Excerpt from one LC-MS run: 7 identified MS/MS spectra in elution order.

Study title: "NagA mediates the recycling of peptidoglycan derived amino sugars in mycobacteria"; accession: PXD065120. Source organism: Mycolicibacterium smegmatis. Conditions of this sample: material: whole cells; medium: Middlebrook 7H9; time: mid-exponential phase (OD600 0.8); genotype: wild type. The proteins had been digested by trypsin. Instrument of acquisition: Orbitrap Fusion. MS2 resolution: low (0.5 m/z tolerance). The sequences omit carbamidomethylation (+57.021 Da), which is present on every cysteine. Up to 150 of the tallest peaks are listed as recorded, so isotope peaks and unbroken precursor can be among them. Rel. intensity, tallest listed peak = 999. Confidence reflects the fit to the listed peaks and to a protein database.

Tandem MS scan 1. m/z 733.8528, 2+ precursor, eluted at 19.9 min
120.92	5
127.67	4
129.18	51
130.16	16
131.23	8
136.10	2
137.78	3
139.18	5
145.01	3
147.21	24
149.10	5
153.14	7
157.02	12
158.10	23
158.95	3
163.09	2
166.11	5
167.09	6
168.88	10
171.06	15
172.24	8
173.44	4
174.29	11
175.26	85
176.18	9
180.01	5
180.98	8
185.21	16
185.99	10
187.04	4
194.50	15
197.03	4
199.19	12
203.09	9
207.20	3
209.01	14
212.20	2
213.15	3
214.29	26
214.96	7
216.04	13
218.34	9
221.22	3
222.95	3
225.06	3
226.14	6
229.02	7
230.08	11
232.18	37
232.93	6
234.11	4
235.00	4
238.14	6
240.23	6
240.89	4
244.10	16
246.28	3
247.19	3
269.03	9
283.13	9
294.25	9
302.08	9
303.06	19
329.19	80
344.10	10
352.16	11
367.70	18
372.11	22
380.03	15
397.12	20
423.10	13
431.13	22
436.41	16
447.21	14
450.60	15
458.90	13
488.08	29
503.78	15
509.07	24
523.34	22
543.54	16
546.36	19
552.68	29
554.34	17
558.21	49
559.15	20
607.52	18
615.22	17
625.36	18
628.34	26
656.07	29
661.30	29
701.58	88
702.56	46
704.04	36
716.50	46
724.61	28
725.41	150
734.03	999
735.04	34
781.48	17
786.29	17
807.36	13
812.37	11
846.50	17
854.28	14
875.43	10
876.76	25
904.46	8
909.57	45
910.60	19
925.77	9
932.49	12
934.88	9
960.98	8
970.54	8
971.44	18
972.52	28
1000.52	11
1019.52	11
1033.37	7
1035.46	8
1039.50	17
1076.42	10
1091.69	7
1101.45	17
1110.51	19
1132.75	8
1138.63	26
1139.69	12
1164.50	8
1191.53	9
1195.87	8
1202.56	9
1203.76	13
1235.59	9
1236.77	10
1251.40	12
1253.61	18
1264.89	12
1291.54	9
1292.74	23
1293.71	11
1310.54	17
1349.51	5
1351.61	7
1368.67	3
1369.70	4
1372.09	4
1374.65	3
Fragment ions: 136.10: imm(Y); 158.10: y1-NH3; 175.26: y1; 214.29: b2; 329.19: b3; 558.21: b6; 559.15: b6 isotope; 781.48: y6; 909.57: y7; 910.60: y7 isotope; 1138.63: y10; 1139.69: y10 isotope; 1235.59: y11-H2O; 1253.61: y11; 1292.74: b12; 1293.71: b12 isotope
Sequence: GRDGGDKSNYIER
Certainty: high

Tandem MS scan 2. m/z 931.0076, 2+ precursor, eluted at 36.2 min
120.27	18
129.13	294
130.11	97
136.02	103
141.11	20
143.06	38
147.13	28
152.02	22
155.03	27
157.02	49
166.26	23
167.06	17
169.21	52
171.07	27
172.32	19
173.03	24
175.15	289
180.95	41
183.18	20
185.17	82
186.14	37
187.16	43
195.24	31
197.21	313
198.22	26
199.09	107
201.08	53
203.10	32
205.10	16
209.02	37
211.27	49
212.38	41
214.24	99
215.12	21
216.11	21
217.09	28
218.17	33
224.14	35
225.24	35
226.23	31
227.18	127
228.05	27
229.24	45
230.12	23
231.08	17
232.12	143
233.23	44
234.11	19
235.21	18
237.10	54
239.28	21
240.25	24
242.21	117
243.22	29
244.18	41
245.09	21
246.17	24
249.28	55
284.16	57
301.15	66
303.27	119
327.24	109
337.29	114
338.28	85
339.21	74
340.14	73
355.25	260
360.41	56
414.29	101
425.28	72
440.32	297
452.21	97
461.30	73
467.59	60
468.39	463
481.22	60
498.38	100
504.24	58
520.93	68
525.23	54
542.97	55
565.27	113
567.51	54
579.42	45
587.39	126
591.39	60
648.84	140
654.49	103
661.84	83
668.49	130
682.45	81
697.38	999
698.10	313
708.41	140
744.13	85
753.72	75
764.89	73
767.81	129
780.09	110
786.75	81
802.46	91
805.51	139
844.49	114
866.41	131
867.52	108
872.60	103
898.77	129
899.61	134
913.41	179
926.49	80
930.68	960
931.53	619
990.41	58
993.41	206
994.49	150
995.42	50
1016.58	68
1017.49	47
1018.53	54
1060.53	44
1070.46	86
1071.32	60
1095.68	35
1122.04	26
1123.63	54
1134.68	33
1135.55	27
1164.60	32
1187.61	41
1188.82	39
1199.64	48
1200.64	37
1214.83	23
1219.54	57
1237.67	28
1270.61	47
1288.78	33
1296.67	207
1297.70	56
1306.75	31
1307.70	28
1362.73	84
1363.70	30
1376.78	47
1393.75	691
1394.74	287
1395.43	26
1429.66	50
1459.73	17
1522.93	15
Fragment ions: 136.02: imm(Y); 175.15: y1; 214.24: a2; 224.14: b2-H2O; 242.21: b2; 327.24: a3; 337.29: b3-H2O; 355.25: b3; 440.32: a4; 468.39: b4; 648.84: y13²⁺; 654.49: b12²⁺; 697.38: y14²⁺; 708.41: y8; 1070.46: y11; 1071.32: y11 isotope; 1199.64: y12; 1200.64: y12 isotope; 1296.67: y13; 1297.70: y13 isotope; 1393.75: y14; 1394.74: y14 isotope
Sequence: KLIIPPEQAYGPAGGGHR
Certainty: very high

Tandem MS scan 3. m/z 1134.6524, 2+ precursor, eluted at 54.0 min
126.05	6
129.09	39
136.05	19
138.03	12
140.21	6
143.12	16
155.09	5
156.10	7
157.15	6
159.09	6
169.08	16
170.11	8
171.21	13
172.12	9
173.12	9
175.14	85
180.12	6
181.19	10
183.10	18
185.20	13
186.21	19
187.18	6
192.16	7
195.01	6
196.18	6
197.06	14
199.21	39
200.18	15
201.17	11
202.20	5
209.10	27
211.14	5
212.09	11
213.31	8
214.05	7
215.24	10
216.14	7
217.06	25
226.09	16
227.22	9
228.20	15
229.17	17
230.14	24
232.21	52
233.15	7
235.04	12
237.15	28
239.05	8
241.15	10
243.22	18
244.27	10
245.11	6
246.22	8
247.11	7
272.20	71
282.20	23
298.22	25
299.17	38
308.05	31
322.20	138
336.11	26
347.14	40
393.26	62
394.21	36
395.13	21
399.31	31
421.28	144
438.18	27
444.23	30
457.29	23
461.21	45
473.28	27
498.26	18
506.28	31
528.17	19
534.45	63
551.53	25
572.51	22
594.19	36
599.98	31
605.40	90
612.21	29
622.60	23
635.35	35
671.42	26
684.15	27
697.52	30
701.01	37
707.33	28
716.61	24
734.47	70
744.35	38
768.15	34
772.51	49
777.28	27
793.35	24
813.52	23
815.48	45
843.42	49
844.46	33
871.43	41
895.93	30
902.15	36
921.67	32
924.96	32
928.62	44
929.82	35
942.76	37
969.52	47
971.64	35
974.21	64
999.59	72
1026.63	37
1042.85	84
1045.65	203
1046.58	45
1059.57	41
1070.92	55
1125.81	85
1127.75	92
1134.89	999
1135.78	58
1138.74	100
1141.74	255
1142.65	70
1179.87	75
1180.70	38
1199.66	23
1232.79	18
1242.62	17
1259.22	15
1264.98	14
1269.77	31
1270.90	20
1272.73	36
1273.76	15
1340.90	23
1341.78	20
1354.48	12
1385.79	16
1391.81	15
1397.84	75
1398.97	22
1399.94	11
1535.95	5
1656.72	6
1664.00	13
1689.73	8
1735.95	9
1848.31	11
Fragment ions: 175.14: y1; 185.20: b2; 272.20: y2; 322.20: b3; 393.26: a4; 421.28: b4; 498.26: y4; 506.28: a5; 534.45: b5; 605.40: b6; 635.35: y12²⁺; 716.61: y6; 734.47: b7; 815.48: y7; 843.42: a8; 871.43: b8; 928.62: b9; 971.64: a10; 974.21: y19²⁺; 999.59: b10; 1026.63: y10-H2O; 1042.85: y20²⁺; 1125.81: p-H2O²⁺; 1127.75: b11; 1141.74: y11; 1142.65: y11 isotope; 1269.77: y12; 1270.90: y12 isotope; 1340.90: y13; 1341.78: y13 isotope; 1397.84: y14; 1398.97: y14 isotope; 1535.95: b16-NH3; 1664.00: y16
Sequence: LAHVLAEHGAKPGATVAFLIPR
Certainty: very high

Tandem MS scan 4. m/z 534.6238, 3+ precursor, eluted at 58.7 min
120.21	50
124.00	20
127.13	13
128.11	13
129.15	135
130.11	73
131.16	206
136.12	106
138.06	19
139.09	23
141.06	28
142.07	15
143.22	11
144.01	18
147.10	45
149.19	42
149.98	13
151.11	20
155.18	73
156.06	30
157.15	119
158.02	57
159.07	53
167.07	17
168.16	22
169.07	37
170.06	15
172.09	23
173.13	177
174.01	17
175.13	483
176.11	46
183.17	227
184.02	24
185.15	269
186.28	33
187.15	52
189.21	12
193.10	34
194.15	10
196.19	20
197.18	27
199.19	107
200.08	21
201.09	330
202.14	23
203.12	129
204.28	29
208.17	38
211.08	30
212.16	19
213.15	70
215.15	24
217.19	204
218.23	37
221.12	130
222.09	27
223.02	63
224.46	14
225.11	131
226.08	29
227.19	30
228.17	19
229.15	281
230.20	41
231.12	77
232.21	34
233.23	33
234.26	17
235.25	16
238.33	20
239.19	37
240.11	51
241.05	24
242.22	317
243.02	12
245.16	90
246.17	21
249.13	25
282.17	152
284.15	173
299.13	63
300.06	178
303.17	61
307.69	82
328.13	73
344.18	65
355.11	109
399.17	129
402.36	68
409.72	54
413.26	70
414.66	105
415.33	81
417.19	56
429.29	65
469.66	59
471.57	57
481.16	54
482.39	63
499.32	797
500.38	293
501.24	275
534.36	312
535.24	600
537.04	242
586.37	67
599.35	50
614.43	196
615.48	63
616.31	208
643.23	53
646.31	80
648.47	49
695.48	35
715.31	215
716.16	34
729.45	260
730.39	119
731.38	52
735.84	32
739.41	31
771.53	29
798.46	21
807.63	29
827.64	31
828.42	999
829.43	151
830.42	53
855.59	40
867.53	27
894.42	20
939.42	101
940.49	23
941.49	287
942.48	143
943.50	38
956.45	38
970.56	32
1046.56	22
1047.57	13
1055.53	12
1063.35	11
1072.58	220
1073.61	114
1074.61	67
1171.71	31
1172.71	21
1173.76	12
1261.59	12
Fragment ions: 157.15: y1-H2O; 175.13: y1; 201.09: a2; 211.08: b2-H2O; 229.15: b2; 303.17: y2; 307.69: y5²⁺; 402.36: y3; 413.26: b4-H2O; 414.66: y7²⁺; 499.32: y4; 500.38: y4 isotope; 537.04: y9²⁺; 586.37: y10²⁺; 614.43: y5; 615.48: y5 isotope; 729.45: y6; 730.39: y6 isotope; 828.42: y7; 829.43: y7 isotope; 941.49: y8; 942.48: y8 isotope; 1072.58: y9; 1073.61: y9 isotope; 1171.71: y10; 1172.71: y10 isotope
Sequence: LDTTVMLVDDPVKR
Certainty: very high

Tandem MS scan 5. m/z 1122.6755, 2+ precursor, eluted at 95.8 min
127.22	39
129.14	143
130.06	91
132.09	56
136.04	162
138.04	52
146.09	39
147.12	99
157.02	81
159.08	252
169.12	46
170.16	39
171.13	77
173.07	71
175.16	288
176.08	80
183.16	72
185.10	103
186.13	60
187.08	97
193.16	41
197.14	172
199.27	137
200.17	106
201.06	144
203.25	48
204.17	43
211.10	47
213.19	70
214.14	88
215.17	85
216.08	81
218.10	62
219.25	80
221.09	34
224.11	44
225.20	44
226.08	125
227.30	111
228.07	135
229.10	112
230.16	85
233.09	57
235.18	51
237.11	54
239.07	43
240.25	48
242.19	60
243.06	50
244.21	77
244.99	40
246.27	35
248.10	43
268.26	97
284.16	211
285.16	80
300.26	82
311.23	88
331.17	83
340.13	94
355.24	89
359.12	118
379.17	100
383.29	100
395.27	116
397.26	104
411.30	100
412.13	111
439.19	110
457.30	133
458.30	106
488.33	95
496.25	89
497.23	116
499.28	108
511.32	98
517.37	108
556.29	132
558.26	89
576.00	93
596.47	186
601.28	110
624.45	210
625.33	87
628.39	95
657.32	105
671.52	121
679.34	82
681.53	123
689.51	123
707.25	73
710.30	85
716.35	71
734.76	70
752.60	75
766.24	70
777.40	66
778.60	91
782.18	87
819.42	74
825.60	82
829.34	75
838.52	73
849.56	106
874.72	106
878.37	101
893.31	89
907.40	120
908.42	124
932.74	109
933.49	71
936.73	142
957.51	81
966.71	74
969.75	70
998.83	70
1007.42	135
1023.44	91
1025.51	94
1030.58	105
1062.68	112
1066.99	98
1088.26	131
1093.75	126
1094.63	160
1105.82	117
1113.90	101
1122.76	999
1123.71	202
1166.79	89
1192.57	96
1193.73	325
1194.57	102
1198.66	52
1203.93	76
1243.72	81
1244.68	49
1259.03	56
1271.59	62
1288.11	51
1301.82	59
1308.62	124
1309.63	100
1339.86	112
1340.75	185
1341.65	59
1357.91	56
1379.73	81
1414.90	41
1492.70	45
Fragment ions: 175.16: y1; 214.14: a2; 242.19: b2; 395.27: b4-NH3; 624.45: b6; 625.33: b6 isotope; 681.53: b7; 752.60: b8; 936.73: b10; 1025.51: y9; 1113.90: p-H2O²⁺; 1193.73: y11; 1194.57: y11 isotope; 1308.62: y12; 1309.63: y12 isotope; 1379.73: y13
Sequence: KLGLLVGALADAPPVSLQVQVR
Certainty: high

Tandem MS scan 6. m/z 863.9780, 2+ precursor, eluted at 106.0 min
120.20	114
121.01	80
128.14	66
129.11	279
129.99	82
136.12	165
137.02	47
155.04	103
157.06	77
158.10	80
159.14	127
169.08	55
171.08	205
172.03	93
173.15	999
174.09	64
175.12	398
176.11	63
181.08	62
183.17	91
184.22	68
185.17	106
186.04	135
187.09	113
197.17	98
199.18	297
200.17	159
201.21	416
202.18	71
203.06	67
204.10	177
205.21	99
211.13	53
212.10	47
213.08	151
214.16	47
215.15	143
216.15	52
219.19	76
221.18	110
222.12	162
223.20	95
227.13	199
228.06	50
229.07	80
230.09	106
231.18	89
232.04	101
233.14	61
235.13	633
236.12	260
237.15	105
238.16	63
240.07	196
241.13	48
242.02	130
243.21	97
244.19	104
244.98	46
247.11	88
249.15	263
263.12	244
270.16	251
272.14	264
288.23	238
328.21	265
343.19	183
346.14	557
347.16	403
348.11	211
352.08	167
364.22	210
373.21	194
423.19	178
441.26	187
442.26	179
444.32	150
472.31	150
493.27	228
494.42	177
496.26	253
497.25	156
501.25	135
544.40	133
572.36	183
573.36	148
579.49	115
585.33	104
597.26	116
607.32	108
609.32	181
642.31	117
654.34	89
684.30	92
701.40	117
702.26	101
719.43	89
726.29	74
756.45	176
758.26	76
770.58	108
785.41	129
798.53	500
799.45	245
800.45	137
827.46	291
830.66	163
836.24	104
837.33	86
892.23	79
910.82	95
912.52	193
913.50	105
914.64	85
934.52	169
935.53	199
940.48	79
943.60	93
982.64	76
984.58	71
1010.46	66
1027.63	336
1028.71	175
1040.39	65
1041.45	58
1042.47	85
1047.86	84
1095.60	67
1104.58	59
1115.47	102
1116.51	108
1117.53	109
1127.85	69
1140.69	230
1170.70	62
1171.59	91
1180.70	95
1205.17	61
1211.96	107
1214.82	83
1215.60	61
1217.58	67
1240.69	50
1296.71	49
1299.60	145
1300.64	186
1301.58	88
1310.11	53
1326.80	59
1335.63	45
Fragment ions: 120.20: imm(F); 175.12: y1 or b2; 270.16: b3-H2O; 288.23: b3; 496.26: y4; 609.32: y5; 756.45: y6; 827.46: y7; 940.48: y8; 1027.63: y9; 1028.71: y9 isotope; 1140.69: y10; 1326.80: y12
Sequence: SSLLDAISLAFLPSHR
Certainty: high

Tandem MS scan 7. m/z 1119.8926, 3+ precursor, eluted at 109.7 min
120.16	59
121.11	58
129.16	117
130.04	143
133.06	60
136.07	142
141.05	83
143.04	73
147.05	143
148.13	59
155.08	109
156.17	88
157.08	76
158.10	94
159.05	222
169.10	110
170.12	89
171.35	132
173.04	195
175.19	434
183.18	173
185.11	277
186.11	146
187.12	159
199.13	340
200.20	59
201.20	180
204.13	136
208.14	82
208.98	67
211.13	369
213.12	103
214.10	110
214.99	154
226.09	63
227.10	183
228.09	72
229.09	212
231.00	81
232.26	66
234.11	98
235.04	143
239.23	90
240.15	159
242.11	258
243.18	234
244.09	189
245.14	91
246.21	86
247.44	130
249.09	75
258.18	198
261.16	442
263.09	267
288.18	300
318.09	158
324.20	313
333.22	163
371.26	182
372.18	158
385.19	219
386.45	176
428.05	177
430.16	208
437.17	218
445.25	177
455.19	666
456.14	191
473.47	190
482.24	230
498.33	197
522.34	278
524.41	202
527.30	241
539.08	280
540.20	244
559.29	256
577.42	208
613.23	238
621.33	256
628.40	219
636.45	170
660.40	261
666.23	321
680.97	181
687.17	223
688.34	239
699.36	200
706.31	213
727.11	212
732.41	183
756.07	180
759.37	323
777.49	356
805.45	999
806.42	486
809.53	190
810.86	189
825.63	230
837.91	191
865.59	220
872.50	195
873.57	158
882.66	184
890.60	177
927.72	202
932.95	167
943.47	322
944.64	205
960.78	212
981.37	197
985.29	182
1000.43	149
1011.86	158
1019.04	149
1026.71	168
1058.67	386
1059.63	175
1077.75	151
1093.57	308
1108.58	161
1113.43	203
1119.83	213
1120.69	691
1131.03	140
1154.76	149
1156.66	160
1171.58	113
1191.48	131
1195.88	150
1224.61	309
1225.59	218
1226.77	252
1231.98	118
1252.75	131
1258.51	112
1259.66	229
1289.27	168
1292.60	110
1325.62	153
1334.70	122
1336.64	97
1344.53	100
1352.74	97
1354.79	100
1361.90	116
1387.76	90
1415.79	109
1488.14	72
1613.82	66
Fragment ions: 120.16: imm(F); 129.16: a1; 158.10: y1-NH3 or b3²⁺; 175.19: y1; 211.13: b2-NH3; 246.21: y2; 473.47: y5; 559.29: b5; 688.34: y7 or b6-H2O; 706.31: b6; 759.37: y8; 805.45: b7; 806.42: b7 isotope; 872.50: y9; 943.47: y10; 944.64: y10 isotope; 1058.67: y11; 1059.63: y11 isotope; 1259.66: b11; 1415.79: y14; 1613.82: b14
Sequence: RASEDFVPLEDLLQPTMDEIDAIASQGGIAR
Certainty: high